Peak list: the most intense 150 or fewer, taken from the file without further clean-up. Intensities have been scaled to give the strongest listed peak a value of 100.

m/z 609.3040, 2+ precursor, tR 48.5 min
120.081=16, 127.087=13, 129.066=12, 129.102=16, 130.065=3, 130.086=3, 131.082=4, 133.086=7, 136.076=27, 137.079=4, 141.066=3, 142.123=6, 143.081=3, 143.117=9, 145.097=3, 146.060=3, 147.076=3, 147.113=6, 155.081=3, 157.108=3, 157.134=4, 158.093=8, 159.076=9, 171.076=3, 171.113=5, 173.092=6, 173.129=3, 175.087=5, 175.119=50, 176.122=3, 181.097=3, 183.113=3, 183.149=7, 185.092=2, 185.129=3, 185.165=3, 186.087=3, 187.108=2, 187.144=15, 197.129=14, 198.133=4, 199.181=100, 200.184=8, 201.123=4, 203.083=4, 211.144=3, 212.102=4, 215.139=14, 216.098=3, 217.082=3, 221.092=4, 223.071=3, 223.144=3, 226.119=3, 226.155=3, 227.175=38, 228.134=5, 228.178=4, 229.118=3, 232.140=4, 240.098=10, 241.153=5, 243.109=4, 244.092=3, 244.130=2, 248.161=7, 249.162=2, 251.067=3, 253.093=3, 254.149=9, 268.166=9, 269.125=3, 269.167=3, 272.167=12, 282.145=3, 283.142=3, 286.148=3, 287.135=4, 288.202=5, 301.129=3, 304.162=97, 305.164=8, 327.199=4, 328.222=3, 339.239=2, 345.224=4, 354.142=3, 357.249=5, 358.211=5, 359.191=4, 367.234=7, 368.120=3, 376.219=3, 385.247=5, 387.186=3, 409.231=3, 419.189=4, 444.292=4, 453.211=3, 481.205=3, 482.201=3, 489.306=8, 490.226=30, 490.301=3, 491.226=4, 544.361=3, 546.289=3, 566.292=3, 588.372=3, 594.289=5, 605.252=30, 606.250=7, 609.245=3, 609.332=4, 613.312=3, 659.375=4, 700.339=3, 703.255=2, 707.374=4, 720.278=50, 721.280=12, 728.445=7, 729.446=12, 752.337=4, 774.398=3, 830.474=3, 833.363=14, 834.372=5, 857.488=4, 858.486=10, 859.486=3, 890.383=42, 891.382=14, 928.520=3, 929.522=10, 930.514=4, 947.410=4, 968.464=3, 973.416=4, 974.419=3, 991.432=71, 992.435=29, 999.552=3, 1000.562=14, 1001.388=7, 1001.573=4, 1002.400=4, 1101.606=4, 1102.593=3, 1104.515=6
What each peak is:
- y1, 175.12
- y2, 304.16
- y3, 419.19
- y4, 490.23
- y5, 605.25
- y6, 720.28
- y7, 833.36
- y8, 890.38
- y9, 991.43
- y10, 1104.52
- b2, 227.18
- b3, 328.22
- b4, 385.25
- y1-H2O, 157.11
- y1-NH3, 158.09
- y2-H2O, 286.15
- y2-NH3, 287.14
- y6-NH3, 703.26
- y9-H2O, 973.42
- b4-H2O, 367.23
- a2, 199.18
- a4, 357.25
- int. TG-CO, 131.08
- int. TG-H2O, 141.07
- int. GI-CO, 143.12
- int. TG, 159.08
- int. GI, 171.11
- int. LT-CO, 187.14
- int. LT-H2O, 197.13
- int. ID-CO, 201.12
- int. LT, 215.14
- int. ID, 229.12
- int. TGID, 387.19
- y1 13C, 176.12
- int. LT-H2O 13C, 198.13
- a2 13C, 200.18
- b2 13C, 228.18
- y2 13C, 305.16
- y4 13C, 491.23
- y5 13C, 606.25
- y6 13C, 721.28
- y7 13C, 834.37
- y8 13C, 891.38
- y9-H2O 13C, 974.42
- y9 13C, 992.44
Top hit: LLTGIDDADER
Reliability: 99%
Mods: none
Calculated monoisotopic mass: 1216.5935 Da
Precursor mass error: -0.1 ppm
Backbone bonds with an ion: 10 of 10
Source protein: Cilia- and flagella-associated protein 206 (PTSG_04210, F2U6X0)
Species: Salpingoeca rosetta

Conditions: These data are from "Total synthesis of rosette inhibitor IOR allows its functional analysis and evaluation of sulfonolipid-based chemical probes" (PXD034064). The protein sample was treated with trypsin for digestion.